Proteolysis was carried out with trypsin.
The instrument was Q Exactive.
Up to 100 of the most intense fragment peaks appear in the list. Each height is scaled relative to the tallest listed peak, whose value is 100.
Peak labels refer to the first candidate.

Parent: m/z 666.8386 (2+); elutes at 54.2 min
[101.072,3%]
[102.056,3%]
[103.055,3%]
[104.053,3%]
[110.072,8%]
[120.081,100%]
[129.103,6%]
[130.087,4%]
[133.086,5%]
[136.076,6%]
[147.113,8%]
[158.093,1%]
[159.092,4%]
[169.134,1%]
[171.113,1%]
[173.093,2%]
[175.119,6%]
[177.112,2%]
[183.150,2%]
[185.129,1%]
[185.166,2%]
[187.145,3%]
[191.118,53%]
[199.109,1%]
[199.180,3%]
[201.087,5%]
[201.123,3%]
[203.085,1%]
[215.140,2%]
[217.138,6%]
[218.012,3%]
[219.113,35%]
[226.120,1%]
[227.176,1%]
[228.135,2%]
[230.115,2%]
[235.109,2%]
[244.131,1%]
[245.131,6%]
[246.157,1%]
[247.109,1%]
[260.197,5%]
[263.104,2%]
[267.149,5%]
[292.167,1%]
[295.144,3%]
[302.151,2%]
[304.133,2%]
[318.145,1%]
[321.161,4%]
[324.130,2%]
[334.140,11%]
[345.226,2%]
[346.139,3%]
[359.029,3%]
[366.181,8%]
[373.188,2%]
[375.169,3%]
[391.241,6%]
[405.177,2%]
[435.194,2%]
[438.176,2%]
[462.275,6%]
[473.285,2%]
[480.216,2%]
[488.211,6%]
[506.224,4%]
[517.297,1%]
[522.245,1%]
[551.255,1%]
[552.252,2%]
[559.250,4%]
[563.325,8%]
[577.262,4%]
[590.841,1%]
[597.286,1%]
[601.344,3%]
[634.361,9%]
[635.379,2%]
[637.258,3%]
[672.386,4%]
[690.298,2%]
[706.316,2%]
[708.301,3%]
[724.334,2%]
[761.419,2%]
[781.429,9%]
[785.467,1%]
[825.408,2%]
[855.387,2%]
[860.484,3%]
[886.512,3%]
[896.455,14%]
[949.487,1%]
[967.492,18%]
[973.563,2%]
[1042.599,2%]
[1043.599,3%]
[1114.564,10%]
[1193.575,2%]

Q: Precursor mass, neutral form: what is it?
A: First m/z − 1.00728, then × 2: 1331.663 Da.

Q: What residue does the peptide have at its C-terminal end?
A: Lysine, written K.

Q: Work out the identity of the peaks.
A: y1 +K = 147.113, y2 +I = 260.197, y3 +M = 391.241, y4 +A = 462.275, y5 +T = 563.325, y6 +A = 634.361, y7 +F = 781.429, y8 +D = 896.455, y9 +A = 967.492, y10 +F = 1114.564, b2 +AF = 219.113, b3 +F = 366.181, y1-H2O = 129.103, y1-NH3 = 130.087, y9-H2O = 949.487, a2 = 191.118, int AT = 173.093, int AM = 203.085, int MI-CO = 217.138, int ATA-H2O = 226.120, int DF-CO = 235.109, int ATA = 244.131, int MI = 245.131, int DF = 263.104, int FF-CO = 267.149, int FF = 295.144, int TAM = 304.133, int FAD = 334.140, int ATAM = 375.169, int ADFA = 405.177, imm. M = 104.053, imm. F = 120.081

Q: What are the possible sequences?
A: AFFADFATAMIK
ID confidence: 99%

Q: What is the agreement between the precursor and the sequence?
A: A theoretical m/z of 666.8365 puts the error at +3.2 ppm.